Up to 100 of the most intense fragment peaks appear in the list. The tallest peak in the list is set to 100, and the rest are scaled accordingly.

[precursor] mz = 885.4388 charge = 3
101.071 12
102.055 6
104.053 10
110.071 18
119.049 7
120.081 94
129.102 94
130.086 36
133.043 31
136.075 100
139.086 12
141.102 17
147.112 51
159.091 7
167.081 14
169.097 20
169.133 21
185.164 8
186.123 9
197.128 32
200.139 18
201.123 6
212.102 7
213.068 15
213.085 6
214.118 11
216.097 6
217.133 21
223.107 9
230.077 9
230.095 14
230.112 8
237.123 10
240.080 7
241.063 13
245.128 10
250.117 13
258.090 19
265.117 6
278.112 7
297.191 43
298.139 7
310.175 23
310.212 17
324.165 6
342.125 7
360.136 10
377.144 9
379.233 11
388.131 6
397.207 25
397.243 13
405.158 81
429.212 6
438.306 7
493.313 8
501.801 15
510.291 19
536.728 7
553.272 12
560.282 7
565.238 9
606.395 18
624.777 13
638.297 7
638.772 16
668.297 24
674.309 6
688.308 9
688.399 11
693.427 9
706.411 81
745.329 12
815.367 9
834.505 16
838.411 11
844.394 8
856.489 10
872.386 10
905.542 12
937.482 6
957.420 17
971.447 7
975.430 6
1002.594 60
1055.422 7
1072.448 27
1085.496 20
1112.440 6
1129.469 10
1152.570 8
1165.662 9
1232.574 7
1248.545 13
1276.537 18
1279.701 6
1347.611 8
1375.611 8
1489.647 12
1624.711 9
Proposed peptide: C[+57.0215]PFPSRPDN[+0.9840]GFVNYPAKPVLSYK (prob. 98%)
Modified residues: carbamidomethylation on C1 and deamidation on N9 | Chemical formula: C123H180N30O34S | Theoretical neutral mass: 2653.2999 Da | Precursor error: -2.0 ppm | Bonds covered: 16 of 22 | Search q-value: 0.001 | Organism: Rattus norvegicus | Neutral mass: 2653.295 Da
What each peak is:
147.11	y_1
310.18	y_2
397.21	y_3
510.29	y_4
706.41	y_6
834.51	y_7
905.54	y_8
1002.59	y_9
501.80	y_9 2+
1165.66	y_10
1279.70	y_11
258.09	b_2
405.16	b_3
957.42	b_8
1072.45	b_9
536.73	b_9 2+
1129.47	b_10
565.24	b_10 2+
1276.54	b_11
638.77	b_11 2+
1375.61	b_12
688.31	b_12 2+
1489.65	b_13
745.33	b_13 2+
129.10	y_1-H2O
130.09	y_1-NH3
688.40	y_6-H2O
240.08	b_2-H2O
1055.42	b_9-NH3
1112.44	b_10-NH3
133.04	a_1
230.10	a_2
1248.55	a_11
1347.61	a_12
141.10	int(PA-CO)
169.10	int(PA)
169.13	int(PV-CO)
186.12	int(VN-CO)
197.13	int(PV)
200.14	int(AK)
201.12	int(LS)
213.09	int(PD)
214.12	int(VN)
217.13	int(PF-CO)
245.13	int(PF)
250.12	int(NY-CO)
278.11	int(NY)
297.19	int(PAK)
310.21	int(PVL)
397.24	int(PVLS)
429.21	int(PFPS)
438.31	int(KPVL)
493.31	int(PAKPV)
553.27	int(PSRPD)
606.40	int(PAKPVL)
668.30	int(PSRPDN[+0.9840])
120.08	imm F
136.08	imm Y

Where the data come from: organism=Rattus norvegicus. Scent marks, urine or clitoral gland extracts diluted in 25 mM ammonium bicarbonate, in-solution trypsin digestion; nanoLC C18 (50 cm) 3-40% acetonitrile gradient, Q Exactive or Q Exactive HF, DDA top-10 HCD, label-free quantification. Experimental condition: method: nanoLC-MS/MS, data-dependent acquisition, label-free. Proteins were digested with trypsin.